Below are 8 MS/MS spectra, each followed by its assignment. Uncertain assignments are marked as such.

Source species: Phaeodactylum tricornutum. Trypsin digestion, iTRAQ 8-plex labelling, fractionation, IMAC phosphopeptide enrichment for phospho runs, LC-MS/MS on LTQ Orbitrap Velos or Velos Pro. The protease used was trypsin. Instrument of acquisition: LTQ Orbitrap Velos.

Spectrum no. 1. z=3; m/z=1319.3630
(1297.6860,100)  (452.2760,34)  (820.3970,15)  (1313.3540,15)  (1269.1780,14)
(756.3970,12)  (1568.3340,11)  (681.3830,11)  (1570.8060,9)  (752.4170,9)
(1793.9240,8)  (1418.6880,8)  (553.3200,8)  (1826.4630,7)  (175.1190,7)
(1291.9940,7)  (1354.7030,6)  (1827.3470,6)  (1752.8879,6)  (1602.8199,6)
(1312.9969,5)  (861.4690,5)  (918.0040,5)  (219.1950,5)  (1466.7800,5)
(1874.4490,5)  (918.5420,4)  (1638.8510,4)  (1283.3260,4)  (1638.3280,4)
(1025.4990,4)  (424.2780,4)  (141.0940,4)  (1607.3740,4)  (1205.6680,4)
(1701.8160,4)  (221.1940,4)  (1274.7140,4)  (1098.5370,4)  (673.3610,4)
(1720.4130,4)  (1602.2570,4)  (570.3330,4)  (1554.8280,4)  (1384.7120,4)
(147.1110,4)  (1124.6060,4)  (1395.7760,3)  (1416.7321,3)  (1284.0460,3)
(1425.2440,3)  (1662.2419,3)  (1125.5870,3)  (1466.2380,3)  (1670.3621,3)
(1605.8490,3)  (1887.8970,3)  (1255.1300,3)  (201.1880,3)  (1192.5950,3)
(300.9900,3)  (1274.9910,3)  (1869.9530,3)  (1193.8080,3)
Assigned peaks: 175.1190 (y1), 424.2780 (a1), 452.2760 (b1), 553.3200 (b2), 673.3610 (y6), 681.3830 (b3), 752.4170 (b4), 756.3970 (y7-CH4SO), 820.3970 (y7), 861.4690 (b14++), 918.0040 (b15++), 1124.6060 (b8), 1269.1780 (b22++), 1297.6860 (precursor-CH4SO+++), 1312.9969 (precursor-H2O+++), 1313.3540 (precursor-NH3+++), 1418.6880 (y13), 1568.3340 (b28++), 1670.3621 (b30++), 1826.4630 (b33++)
Match: (itraq8)-FTQAGSEVSALLGRIPSAVGYQPTLATDM(ox)GALQER via the M+1 peak
Reliability: 0.90
Other contenders: none
Molecular formula: C165[13C]7H280N47[15N]O56S; Calculated mass: 3954.0464 Da; Precursor neutral mass: 3955.067 Da (M+1 peak); Order taken from the database: G5-V8, S9-R14, P16-Q22, P23-D28, A31-Q33

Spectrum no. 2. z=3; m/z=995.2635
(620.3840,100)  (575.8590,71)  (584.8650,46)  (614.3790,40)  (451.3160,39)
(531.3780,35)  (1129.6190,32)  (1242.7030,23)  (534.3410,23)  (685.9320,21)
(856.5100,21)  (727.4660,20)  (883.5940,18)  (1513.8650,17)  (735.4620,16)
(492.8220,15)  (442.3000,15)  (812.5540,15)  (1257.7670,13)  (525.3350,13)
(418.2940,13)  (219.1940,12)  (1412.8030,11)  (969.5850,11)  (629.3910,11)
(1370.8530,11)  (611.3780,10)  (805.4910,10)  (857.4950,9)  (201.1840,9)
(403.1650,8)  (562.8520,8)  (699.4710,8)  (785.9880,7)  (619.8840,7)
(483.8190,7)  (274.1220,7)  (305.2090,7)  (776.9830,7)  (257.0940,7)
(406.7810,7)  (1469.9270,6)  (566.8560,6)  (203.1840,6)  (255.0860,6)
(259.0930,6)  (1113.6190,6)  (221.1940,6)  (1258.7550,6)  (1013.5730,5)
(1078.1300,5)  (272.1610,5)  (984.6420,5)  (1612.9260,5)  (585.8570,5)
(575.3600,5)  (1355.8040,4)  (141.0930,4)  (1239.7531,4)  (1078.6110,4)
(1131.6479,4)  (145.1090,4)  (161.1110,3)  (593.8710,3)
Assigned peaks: 272.1610 (internal-TGL), 403.1650 (internal-C(cam)LE), 418.2940 (b1), 451.3160 (y1), 531.3780 (b2), 614.3790 (y2), 699.4710 (b4), 727.4660 (y3), 812.5540 (b5), 856.5100 (y4), 883.5940 (b6), 969.5850 (y5), 984.6420 (b7), 1129.6190 (y6), 1239.7531 (b10-H2O), 1242.7030 (y7), 1257.7670 (b10), 1355.8040 (y8), 1370.8530 (b11), 1412.8030 (y9), 1469.9270 (b12), 1513.8650 (y10), 1612.9260 (y11)
Match: (itraq8)-IIPAIATTTALVTGLIC(cam)LELYK(itraq8) via the M+1 peak
Reliability: 0.99
Other contenders: none
Molecular formula: C124[13C]14H236N30[15N]2O37S; Calculated mass: 2981.7700 Da; Precursor neutral mass: 2982.769 Da (M+1 peak); Order taken from the database: P3-A4, T8-A10

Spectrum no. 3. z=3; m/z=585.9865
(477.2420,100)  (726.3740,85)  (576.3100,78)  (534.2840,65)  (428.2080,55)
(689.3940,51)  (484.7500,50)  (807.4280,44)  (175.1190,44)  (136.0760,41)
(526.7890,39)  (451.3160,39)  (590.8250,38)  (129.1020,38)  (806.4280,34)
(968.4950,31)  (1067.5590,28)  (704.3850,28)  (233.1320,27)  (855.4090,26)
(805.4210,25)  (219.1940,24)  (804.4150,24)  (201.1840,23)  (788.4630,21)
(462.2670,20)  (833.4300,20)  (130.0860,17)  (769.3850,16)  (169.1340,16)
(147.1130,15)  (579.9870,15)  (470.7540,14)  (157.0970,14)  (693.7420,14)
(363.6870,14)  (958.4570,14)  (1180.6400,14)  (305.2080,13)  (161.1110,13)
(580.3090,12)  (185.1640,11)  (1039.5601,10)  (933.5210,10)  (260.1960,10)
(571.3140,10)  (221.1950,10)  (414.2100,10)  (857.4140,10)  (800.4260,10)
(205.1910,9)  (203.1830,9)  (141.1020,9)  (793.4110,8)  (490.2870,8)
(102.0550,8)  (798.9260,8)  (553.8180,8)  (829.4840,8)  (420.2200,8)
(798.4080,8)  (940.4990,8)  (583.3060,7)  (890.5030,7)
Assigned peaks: none
Match: no peptide assigned
Precursor neutral mass: 1754.938 Da

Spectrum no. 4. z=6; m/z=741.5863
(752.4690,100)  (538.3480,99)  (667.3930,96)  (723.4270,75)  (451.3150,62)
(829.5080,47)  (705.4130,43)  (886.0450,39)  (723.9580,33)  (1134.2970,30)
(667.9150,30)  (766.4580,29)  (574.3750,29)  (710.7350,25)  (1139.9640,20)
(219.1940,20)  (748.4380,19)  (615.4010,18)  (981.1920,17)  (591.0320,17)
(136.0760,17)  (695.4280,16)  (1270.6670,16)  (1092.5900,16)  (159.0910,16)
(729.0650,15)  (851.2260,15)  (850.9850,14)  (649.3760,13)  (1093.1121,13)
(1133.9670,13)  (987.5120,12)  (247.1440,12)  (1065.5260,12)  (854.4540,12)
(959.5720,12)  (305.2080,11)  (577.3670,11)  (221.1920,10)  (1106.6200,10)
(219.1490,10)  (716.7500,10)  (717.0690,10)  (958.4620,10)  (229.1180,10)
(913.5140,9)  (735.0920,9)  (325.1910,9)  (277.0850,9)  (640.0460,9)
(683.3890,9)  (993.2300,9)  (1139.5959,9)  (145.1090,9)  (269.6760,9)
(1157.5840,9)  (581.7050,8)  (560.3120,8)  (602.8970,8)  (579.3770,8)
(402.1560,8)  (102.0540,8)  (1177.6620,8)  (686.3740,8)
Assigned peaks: 102.0540 (immonium E), 219.1490 (internal-FV-CO), 229.1180 (internal-VE), 247.1440 (internal-FV), 269.6760 (y2++), 277.0850 (internal-M(ox)E), 325.1910 (y3-H2O++), 451.3150 (y1), 538.3480 (y2), 602.8970 (b6++), 649.3760 (y3-H2O), 667.3930 (y3), 723.9580 (b8++), 748.4380 (y4-H2O), 752.4690 (b9++), 766.4580 (y4), 829.5080 (b11++), 886.0450 (b12++), 913.5140 (y5), 959.5720 (b13++), 993.2300 (b22+++), 1139.9640 (b26+++), 1177.6620 (b27+++)
Match: (itraq8)-K(itraq8)APLSVELGPGIM(ox)ETIFDGIQRPLETIFVESK(itraq8) via the M+1 peak
Reliability: 0.45
Other contenders: (itraq8)-K(itraq8)APLSVELGPGIM(ox)ETIFDGIQ(deam)RPLETIFVESK(itraq8) (0.40)
Precursor neutral mass: 4443.474 Da (M+1 peak)

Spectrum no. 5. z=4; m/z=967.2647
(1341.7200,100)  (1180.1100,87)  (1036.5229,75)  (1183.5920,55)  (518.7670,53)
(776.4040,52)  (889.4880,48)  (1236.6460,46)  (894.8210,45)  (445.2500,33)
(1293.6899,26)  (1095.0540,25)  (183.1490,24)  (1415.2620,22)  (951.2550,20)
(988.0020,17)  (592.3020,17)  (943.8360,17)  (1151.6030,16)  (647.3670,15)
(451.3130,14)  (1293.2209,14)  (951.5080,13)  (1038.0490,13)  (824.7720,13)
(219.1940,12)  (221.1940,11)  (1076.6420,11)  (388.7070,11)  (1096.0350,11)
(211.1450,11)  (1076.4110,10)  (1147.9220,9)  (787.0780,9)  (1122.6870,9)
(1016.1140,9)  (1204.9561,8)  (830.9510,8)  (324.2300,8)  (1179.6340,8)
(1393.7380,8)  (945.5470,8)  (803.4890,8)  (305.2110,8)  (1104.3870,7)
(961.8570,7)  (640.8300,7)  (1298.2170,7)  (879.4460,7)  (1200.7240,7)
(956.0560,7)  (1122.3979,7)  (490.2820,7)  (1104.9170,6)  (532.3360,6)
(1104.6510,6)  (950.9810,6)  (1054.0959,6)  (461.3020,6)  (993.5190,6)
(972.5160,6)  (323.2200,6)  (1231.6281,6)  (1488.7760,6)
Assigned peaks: 183.1490 (internal-PI-CO), 211.1450 (internal-PI), 305.2110 (cleaved tag), 324.2300 (internal-PIL), 461.3020 (b2), 532.3360 (b3), 647.3670 (b4), 776.4040 (b5), 787.0780 (y16+++), 824.7720 (y17+++), 889.4880 (b6), 894.8210 (y19+++), 943.8360 (y20+++), 988.0020 (y12++), 1036.5229 (b7), 1095.0540 (y14++), 1151.6030 (y15++), 1180.1100 (y16++), 1183.5920 (b8), 1236.6460 (y17++), 1341.7200 (y19++), 1393.7380 (b10), 1415.2620 (y20++), 1488.7760 (y21++)
Match: (itraq8)-GVADEIM(ox)FPILGLDVWEHAYYLK(itraq8)YQNR via the M+1 peak
Reliability: 0.90
Other contenders: none
Molecular formula: C166[13C]14H270N42[15N]2O48S; Calculated mass: 3864.0170 Da; Precursor neutral mass: 3865.030 Da (M+1 peak); Order taken from the database: G1-V2, P9-I10, D14-V15, W16-R27

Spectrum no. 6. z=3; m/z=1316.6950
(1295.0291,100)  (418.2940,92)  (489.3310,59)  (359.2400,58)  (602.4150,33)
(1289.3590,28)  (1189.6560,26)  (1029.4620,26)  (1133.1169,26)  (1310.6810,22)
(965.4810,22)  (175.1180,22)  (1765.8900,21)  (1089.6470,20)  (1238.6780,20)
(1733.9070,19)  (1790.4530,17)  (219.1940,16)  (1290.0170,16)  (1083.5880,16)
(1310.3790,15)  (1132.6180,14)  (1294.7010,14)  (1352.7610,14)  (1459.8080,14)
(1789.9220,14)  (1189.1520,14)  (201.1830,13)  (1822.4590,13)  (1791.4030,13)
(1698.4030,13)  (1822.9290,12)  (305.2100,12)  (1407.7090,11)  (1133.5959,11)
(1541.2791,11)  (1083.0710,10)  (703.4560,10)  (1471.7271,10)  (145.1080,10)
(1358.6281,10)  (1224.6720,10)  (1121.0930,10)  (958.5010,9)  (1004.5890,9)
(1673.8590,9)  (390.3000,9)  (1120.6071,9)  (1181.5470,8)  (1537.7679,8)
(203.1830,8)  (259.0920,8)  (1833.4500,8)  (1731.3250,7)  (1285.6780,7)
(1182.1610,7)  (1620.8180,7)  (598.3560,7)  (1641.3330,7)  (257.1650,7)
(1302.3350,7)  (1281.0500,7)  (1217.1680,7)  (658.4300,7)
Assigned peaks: 175.1180 (y1), 305.2100 (cleaved tag), 359.2400 (y3), 390.3000 (a1), 418.2940 (b1), 489.3310 (b2), 602.4150 (b3), 703.4560 (b4), 1004.5890 (b7), 1029.4620 (y9), 1083.0710 (b16++), 1132.6180 (b17++), 1133.1169 (b17++ iso1), 1189.1520 (b18++), 1189.6560 (b18++ iso1), 1238.6780 (b19++), 1295.0291 (precursor-CH4SO+++), 1310.6810 (precursor-NH3+++), 1358.6281 (y12), 1407.7090 (y13-CH4SO), 1459.8080 (b23++), 1765.8900 (y16-NH3)
Match: (itraq8)-LALTTAEYLAYERDLHVLVILTDM(ox)SSYADALR via the M+1 peak
Reliability: 0.90
Other contenders: none
Molecular formula: C170[13C]7H284N43[15N]O55S; Calculated mass: 3946.0705 Da; Precursor neutral mass: 3947.063 Da (M+1 peak); Order taken from the database: T5-E7, Y8-H16, L21-D23, M24-D29, A30-L31

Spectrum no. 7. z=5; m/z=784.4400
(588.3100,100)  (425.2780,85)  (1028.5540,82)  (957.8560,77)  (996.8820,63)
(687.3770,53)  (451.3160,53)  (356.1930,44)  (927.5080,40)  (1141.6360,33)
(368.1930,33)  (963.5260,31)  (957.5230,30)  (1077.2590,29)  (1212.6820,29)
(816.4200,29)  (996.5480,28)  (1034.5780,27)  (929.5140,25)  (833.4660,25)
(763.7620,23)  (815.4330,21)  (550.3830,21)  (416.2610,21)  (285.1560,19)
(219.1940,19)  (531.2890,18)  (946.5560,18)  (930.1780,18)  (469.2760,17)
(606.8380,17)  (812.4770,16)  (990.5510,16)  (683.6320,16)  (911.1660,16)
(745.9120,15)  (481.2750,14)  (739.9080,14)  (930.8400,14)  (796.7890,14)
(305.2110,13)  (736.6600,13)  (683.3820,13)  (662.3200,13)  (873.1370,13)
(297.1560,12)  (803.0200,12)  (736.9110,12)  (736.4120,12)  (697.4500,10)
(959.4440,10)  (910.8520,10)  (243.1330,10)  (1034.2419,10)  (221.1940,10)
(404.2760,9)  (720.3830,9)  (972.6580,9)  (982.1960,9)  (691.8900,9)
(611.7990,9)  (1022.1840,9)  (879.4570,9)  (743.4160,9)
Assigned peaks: 285.1560 (internal-NIG), 305.2110 (cleaved tag), 416.2610 (y4), 531.2890 (y5), 588.3100 (y6), 687.3770 (y7), 691.8900 (b6-NH3++), 763.7620 (b11+++), 796.7890 (b12+++), 816.4200 (y8), 873.1370 (b14+++), 879.4570 (b9++), 910.8520 (b15+++), 929.5140 (y9), 963.5260 (b17+++), 996.5480 (b18+++), 996.8820 (b18+++ iso1), 1028.5540 (y10), 1034.2419 (b19+++), 1034.5780 (b19+++ iso1), 1077.2590 (b20+++)
Match: (itraq8)-EQIEK(itraq8)YDQDVK(itraq8)VDNIGTVLQ(deam)VGDGIAR via the M+2 peak
Reliability: 0.50
Other contenders: (itraq8)-EQIEK(itraq8)YDQDVK(itraq8)VDNIGTVLQVGDGIAR via the M+3 peak (0.35); (itraq8)-EQIEK(itraq8)YDQDVK(itraq8)VDN(deam)IGTVLQVGDGIAR via the M+2 peak (0.05)
Precursor neutral mass: 3917.164 Da (M+2 peak)

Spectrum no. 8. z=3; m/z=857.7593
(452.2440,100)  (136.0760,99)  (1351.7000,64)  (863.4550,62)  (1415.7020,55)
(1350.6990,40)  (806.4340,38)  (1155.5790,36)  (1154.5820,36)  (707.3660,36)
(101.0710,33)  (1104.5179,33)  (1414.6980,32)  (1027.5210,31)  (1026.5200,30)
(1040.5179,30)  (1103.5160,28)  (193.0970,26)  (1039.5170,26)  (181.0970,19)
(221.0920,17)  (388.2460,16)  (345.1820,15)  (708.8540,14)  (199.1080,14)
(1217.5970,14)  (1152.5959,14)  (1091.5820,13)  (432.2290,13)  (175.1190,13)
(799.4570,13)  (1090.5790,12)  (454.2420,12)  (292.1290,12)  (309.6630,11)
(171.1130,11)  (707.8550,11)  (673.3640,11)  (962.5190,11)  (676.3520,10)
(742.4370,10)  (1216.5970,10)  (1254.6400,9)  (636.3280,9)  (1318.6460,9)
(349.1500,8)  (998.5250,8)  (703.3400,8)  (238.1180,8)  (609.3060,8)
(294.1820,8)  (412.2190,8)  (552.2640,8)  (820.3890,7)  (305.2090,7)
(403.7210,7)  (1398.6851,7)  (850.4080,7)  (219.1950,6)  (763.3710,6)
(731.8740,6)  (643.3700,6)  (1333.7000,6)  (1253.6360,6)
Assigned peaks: 101.0710 (immonium Q), 136.0760 (immonium Y), 175.1190 (y1), 305.2090 (cleaved tag), 349.1500 (internal-GYQ), 412.2190 (internal-PSAVG), 452.2440 (b1), 636.3280 (b3), 643.3700 (b4-CH4SO), 673.3640 (y6), 707.3660 (b4), 708.8540 (y13++), 742.4370 (b5-CH4SO), 799.4570 (b6-CH4SO), 806.4340 (b5), 863.4550 (b6), 962.5190 (b7-CH4SO), 998.5250 (a7), 1026.5200 (b7), 1027.5210 (b7 iso1), 1090.5790 (b8-CH4SO), 1091.5820 (b8-CH4SO iso1), 1154.5820 (b8), 1155.5790 (b8 iso1), 1398.6851 (y13-H2O)
Match: (itraq8)-M(ox)PSAVGYQPTLATEMGALQER via the M+1 peak
Reliability: 0.70
Other contenders: (itraq8)-M(ox)PSAVGYQ(deam)PTLATEMGALQER (0.20)
Precursor neutral mass: 2570.256 Da (M+1 peak)